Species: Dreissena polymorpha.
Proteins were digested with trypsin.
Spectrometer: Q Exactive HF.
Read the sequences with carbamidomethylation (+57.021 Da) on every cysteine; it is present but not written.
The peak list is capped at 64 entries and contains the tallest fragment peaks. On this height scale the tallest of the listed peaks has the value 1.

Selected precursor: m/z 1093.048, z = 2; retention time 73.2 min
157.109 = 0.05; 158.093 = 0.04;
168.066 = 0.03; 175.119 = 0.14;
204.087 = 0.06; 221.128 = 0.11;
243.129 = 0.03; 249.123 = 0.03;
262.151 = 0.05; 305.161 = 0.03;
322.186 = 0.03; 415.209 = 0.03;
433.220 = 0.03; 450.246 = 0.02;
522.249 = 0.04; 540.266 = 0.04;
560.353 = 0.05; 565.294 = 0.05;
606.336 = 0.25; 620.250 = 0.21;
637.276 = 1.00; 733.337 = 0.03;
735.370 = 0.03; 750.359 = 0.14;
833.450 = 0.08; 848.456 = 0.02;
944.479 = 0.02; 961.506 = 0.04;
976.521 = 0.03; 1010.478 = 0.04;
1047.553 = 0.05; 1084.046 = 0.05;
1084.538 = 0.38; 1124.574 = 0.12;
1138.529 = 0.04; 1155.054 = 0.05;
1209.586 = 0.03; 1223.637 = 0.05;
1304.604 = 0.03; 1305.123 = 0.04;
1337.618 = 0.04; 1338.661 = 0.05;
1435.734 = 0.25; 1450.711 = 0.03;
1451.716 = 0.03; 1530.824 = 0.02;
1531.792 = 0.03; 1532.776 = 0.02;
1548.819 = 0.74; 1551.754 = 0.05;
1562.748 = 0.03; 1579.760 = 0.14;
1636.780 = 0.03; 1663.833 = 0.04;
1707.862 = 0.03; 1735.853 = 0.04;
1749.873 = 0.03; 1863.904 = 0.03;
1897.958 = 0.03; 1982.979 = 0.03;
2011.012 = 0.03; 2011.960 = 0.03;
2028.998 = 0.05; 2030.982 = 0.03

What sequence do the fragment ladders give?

The neutral mass of the precursor (m/z 1093.048, 2+) is 2184.081 Da.

Starting from water plus a proton (19.018), the y series reads from the C-terminus:
y1 175.119: +156.101 = R
y2 322.186: +147.067 = F
y3 450.246: +128.060 = Q
y(n) 606.336: +156.090 = tentatively R, or G + V, order unknown
y(n) 735.370: +129.034 = E
y(n) 848.456: +113.086 = L/I
y(n) 976.521: +128.065 = Q
y(n) 1047.553: +71.032 = A
y(n) 1338.661: +291.108 = tentatively Q + Y, order unknown
y(n) 1435.734: +97.073 = P
y(n) 1548.819: +113.085 = L/I
y(n) 1663.833: +115.014 = D
From the last y ion up to MH+: 521.26 = an unassigned stretch

The b ions, taken from the N-terminus, build up from a proton (1.007):
b(n) 522.249: +521.242 = an unassigned stretch
b(n) 637.276: +115.027 = D
b(n) 750.359: +113.083 = L/I
b(n) 1010.478: +260.119 = tentatively L/I + M(+15.99), or P + Y, order unknown
b(n) 1138.529: +128.051 = Q
b(n) 1337.618: +199.089 = tentatively A + Q, order unknown
b(n) 1450.711: +113.093 = L/I
b(n) 1579.760: +129.049 = E
b(n) 1636.780: +57.020 = G
b(n) 1735.853: +99.073 = V
b(n) 1863.904: +128.051 = Q
MH+ minus water minus the last b ion: 303.17 = tentatively F + R, order unknown

Across the two ladders, b 1010.478 to the complement of y 1338.661: 163.04 = Y

What the steps support is <521.242>DLPYQAQLEGVQFR; they leave the rest open. L is written for L/I.

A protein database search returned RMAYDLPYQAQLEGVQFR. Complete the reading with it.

The gap of 521.242 is RMAY, calculated 521.242.
The peptide's calculated mass is 2184.079 Da.

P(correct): 0.99
Ion assignments: {"y1": 175.119, "y2": 322.186, "y3": 450.246, "y5": 606.336, "y6": 735.370, "y7": 848.456, "y8": 976.521, "y9": 1047.553, "y11": 1338.661, "y12": 1435.734, "y13": 1548.819, "y14": 1663.833, "y16": 1897.958, "y17": 2028.998, "b4": 522.249, "b5": 637.276, "b6": 750.359, "b8": 1010.478, "b9": 1138.529, "b10": 1209.586, "b11": 1337.618, "b12": 1450.711, "b13": 1579.760, "b14": 1636.780, "b15": 1735.853, "b16": 1863.904, "y1-H2O": 157.109, "y1-NH3": 158.093, "y2-NH3": 305.161, "y3-NH3": 433.220, "y13-H2O": 1530.824, "y13-NH3": 1531.792, "y17-NH3": 2011.960, "b5-NH3": 620.250, "b6-NH3": 733.337, "b13-NH3": 1562.748, "a13": 1551.754, "a15": 1707.862, "parent-H2O²⁺": 1084.046, "parent-NH3²⁺": 1084.538, "b12+i": 1451.716}